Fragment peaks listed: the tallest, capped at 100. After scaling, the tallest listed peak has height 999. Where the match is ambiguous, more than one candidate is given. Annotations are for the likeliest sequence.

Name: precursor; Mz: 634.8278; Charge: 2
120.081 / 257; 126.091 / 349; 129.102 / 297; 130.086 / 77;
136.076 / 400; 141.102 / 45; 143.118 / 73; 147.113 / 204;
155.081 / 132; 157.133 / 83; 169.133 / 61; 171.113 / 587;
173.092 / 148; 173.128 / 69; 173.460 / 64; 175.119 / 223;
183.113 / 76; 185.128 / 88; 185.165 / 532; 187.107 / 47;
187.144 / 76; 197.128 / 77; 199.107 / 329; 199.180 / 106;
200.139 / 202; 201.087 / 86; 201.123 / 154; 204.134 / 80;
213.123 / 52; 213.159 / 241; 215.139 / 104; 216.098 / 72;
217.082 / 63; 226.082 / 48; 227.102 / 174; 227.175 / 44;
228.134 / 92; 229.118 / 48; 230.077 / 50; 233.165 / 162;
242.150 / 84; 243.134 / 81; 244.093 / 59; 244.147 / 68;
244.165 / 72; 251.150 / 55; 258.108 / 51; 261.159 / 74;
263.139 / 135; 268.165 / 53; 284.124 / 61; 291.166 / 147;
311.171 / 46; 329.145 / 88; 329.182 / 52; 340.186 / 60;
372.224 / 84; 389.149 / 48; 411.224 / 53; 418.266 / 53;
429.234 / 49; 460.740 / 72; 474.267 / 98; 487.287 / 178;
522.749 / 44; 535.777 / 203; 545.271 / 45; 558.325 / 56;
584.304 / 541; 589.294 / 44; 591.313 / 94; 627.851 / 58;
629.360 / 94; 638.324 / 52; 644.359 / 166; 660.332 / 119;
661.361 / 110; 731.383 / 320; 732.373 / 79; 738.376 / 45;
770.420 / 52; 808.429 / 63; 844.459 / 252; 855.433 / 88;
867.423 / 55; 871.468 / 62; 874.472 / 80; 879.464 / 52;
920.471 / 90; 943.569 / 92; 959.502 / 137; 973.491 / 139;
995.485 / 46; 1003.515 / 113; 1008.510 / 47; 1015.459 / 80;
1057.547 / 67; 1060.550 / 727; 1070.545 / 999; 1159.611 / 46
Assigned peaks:
- y1, 175.119
- y4, 474.267
- y5, 589.294
- y6, 660.332
- y8, 844.459
- y9, 973.491
- y10, 1070.545
- y10^2, 535.777
- y11^2, 584.304
- b2, 199.107
- b6-H2O, 591.313
- a2, 171.113
- a3, 268.165
- internal-AAD, 258.108
- internal-PEL, 340.186
- internal-PELA, 411.224
Sequences that fit:
#1 TPPELAADIADR: confident, 99%
Chemical formula: C54H89N15O20; Theoretical neutral mass: 1267.6408 Da; Cleavages seen: 8 of 11; Measured neutral mass: 1267.641 Da

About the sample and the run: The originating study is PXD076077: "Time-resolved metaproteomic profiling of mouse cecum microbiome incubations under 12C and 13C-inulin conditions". Proteins were subjected to digestion with trypsin. Instrument: Orbitrap Fusion; fragmentation: HCD.